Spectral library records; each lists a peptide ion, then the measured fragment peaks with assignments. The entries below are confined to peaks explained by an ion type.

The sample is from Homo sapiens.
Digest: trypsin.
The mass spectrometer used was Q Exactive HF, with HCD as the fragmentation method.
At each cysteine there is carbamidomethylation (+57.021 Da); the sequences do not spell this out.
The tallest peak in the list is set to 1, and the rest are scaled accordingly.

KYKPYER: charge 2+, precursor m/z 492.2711
70.0659/0.423 <immonium P>
84.0449/0.115 <immonium E-18>
84.0814/1.000 <immonium K-17>
101.1081/0.057 <a1>
102.0553/0.087 <immonium E>
112.0872/0.102 <immonium R-17>
136.0759/0.175 <immonium Y>
157.1095/0.054 <y1-18>
158.0928/0.116 <y1-17>
175.1192/0.697 <y1>
292.1669/0.163 <b2>
483.7542/0.128 <p-17(2+)>
564.2779/0.710 <y4>
692.3733/0.318 <y5>
855.4357/0.272 <y6>
Match confidence: 90%

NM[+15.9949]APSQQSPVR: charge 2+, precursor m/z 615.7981
101.0712/0.075 <immonium Q>
175.1190/0.298 <y1>
198.0876/0.057 <b2-64>
245.0571/0.085 <b2-17>
262.0860/0.533 <b2>
269.1249/0.127 <b3-64>
333.1226/0.136 <b3>
371.2412/0.071 <y3>
449.7410/0.131 <y8(2+)>
458.2715/0.077 <y4>
607.2911/0.136 <p-17(2+)>
801.4268/0.099 <y7>
898.4741/1.000 <y8>
969.5128/0.385 <y9>
Match confidence: 99%

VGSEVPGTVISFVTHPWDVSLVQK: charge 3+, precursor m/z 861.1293
201.1232/0.090 <internal TV>
217.0818/0.174 <internal SE>
226.1188/0.109 <b3-18>
229.1183/0.123 <internal EV>
238.1199/0.104 <internal PGT-18>
244.1310/0.117 <b3>
256.0928/0.193 <internal GSE-18>
256.1290/0.128 <internal PGT>
257.1609/0.209 <y2-18>
258.1441/0.207 <y2-17>
274.1035/0.287 <internal GSE>
275.1717/0.175 <y2>
316.1521/0.121 <internal SEV>
345.1775/0.223 <a4>
355.1608/0.384 <b4-18>
355.1993/0.233 <internal VPGT>
373.1722/0.799 <b4>
374.2401/0.144 <y3>
444.2460/0.356 <a5>
454.2295/0.271 <b5-18>
468.2847/0.195 <internal PGTVI>
472.2389/0.140 <b5>
574.3600/0.137 <y5>
673.4297/0.139 <y6>
1007.0494/0.127 <y18(2+)>
1008.5221/0.320 <b11-18>
1046.5701/0.114 <y19-18(2+)>
1055.5706/1.000 <y19(2+)>
1071.5844/0.692 <y9>
1105.1027/0.098 <y20(2+)>
1190.6133/0.118 <y10-18>
1208.6384/0.211 <y10>
1309.7028/0.287 <y11>
1408.7479/0.182 <y12>
1537.7972/0.097 <y13-18>
1555.8269/0.129 <y13>
1642.8687/0.257 <y14>
1755.9491/0.130 <y15>
Match confidence: 99%

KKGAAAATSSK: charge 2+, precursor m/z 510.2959
84.0814/0.905 <immonium K-17>
101.1075/0.073 <a1>
129.1024/1.000 <y1-18>
130.0858/0.049 <y1-17>
147.1130/0.093 <y1>
216.1357/0.021 <y2-18>
234.1454/0.084 <y2>
240.1666/0.037 <b2-17>
257.1978/0.093 <b2>
321.1775/0.068 <y3>
422.2242/0.043 <y4>
437.2386/0.025 <b10(2+)>
437.7368/0.034 <y10-17(2+)>
446.2504/0.283 <y10(2+)>
493.2584/0.070 <y5>
501.7779/0.215 <p-17(2+)>
564.2953/0.053 <y6>
635.3298/0.070 <y7>
706.3726/0.044 <y8>
745.3794/0.041 <y9-18>
763.3945/0.716 <y9>
786.4371/0.026 <b9>
873.4740/0.051 <b10>
891.4917/0.248 <y10>
Match confidence: 99%

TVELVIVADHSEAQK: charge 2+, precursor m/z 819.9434
129.1023/0.277 <y1-18>
130.0868/0.133 <y1-17>
147.1129/0.299 <y1>
173.1284/0.561 <a2>
185.1655/0.076 <internal LV-28>
201.1235/0.514 <b2>
213.1596/0.085 <internal LV>
215.1393/0.078 <internal EL-28>
243.1338/0.133 <internal EL>
258.1456/0.053 <y2-17>
330.1669/0.729 <b3>
342.2040/0.167 <internal VEL>
346.2120/0.056 <y3>
415.2554/0.078 <a4>
425.2390/0.179 <b4-18>
443.2518/0.550 <b4>
475.2514/0.069 <y4>
514.3218/0.057 <a5>
524.3123/0.194 <b5-18>
542.3216/0.245 <b5>
549.2810/0.056 <y10(2+)>
562.2858/0.123 <y5>
598.8162/0.063 <y11(2+)>
637.3922/0.067 <b6-18>
699.3416/0.322 <y6>
719.8800/0.081 <y13(2+)>
814.3692/0.252 <y7>
867.3977/0.064 <y8-18>
885.4048/0.583 <y8>
966.4668/0.059 <y9-18>
984.4752/0.725 <y9>
1079.5406/0.101 <y10-18>
1097.5588/1.000 <y10>
1178.6172/0.076 <y11-18>
1196.6290/0.425 <y11>
1309.7115/0.122 <y12>
1438.7560/0.160 <y13>
Match confidence: 99%